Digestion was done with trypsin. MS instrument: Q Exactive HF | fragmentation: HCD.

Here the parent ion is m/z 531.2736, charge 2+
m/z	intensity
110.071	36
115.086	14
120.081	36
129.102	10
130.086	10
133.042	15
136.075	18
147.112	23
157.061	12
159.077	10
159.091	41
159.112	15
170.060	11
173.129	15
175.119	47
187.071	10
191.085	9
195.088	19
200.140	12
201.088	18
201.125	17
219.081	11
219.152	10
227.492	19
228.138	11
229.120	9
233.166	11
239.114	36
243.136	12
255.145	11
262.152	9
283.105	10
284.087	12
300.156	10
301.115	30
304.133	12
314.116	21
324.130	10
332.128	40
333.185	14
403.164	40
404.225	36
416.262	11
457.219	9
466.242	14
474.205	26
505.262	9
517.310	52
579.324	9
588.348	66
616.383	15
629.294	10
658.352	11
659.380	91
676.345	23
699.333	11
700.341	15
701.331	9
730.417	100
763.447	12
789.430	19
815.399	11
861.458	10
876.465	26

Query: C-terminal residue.
Arginine (R).

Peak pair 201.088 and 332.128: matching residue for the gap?
The step is 131.040; methionine (M) has residue mass 131.040 and matches it.

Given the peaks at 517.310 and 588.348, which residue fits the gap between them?
Here the gap is 71.038, a match for alanine (A) with its residue mass of 71.037.

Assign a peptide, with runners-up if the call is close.
(ac)-ASMAAAIAASR
ID confidence: very strong
Competing matches: none in contention

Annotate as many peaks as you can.
int. AS (159.077), y1 (175.119), int. SM-CO (191.085), b2 (201.088), int. SM (219.081), y2 (262.152), a3 (304.133), b3-H2O (314.116), b3 (332.128), y3 (333.185), b4 (403.164), y4 (404.225), y10-NH3++ (466.242), b5 (474.205), y5 (517.310), y6 (588.348), y7 (659.380), y8 (730.417), y9 (861.458)

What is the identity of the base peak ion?
The ion at m/z 730.417 is y8, corresponding to the last 8 residues (AAAIAASR), charge 1+.

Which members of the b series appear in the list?
b2, b3, b4 and b5.